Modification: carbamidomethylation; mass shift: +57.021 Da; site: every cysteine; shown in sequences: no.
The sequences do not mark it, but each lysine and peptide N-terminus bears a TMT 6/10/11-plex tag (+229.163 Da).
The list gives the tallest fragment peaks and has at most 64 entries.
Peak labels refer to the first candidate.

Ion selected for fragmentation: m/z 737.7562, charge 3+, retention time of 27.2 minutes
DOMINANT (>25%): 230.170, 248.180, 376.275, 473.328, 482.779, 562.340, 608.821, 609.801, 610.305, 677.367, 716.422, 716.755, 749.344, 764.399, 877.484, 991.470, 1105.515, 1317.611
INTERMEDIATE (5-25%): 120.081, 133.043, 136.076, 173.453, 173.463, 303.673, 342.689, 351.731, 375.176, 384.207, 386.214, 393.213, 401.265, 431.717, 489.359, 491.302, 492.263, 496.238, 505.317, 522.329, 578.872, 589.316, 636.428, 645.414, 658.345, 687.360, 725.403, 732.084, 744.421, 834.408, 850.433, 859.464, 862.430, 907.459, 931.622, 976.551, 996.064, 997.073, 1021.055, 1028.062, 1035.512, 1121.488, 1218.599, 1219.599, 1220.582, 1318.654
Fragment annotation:
m/z 376.275: y1 +K
m/z 489.359: y2 +L
m/z 636.428: y3 +F
m/z 492.263: b2 +FD
m/z 482.779: b4++ +KD
m/z 608.821: b6++ +HD
m/z 931.622: y6-CH4SO
m/z 716.422: prec-CH4SO+++
m/z 732.084: prec-NH3+++
m/z 120.081: imm F
m/z 230.170: whole tag
m/z 716.755: prec-CH4SO+++ 13C
Rank 1: FDKDHDVM(+15.99)LFLK
Match probability: 90%
Formula: C94[13C]12H166N19[15N]3O26S | Precursor error: +4.1 ppm | Matched intensity: 26% | Backbone bonds with an ion: 6 of 11 | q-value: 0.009 | Protein: Ubiquitin carboxyl-terminal hydrolase 7 (USP7, Q93009) | Protein's organism: Homo sapiens | Order not fixed by the main ion series: F1-D2, K3-D4, H5-D6, V7-L9

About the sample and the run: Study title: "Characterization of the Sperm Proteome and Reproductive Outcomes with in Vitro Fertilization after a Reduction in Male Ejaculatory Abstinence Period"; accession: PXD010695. The sample comes from Homo sapiens. Sample details: material: sperm from semen; clinical group: normal. For digestion, trypsin was used. Fragmentation: HCD; instrument: Orbitrap Fusion.